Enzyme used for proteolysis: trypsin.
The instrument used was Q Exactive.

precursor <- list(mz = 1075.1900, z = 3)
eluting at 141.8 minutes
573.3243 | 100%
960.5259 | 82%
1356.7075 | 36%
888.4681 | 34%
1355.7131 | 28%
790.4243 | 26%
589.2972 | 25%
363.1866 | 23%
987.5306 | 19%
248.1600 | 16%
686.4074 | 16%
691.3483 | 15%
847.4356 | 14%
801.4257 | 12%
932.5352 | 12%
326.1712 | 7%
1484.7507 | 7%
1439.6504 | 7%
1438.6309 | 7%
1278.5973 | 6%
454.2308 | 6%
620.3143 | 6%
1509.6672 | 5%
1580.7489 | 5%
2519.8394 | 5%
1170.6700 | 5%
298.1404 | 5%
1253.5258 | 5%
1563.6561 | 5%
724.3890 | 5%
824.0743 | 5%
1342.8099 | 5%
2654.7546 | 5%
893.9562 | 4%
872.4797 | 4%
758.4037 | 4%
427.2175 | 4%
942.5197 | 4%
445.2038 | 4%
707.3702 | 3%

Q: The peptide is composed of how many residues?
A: The peptide has 31 residues.

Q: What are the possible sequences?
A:
#1 HVSPAGAAVGLPLNETEAAC(cam)C(cam)MVSDLPIDTK | 0.99

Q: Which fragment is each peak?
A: y2 (248.16), int(DLP) (326.17), y3 (363.19), int(PIDT) (427.22), int(PLNE) (454.23), y5 (573.32), b7 (620.31), y6 (686.41), b8 (691.35), b15²⁺ (707.37), b9 (790.42), y7 (801.43), b10 (847.44), y8 (888.47), a11 (932.54), b11-H2O (942.52), b11 (960.53), y9 (987.53), b13 (1170.67), y11 (1278.60), y12 (1438.63), y13 (1509.67), y14-NH3 (1563.66)

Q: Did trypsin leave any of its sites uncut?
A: Count: 0.

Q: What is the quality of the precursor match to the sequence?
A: A theoretical m/z of 1075.1859 puts the error at +3.8 ppm.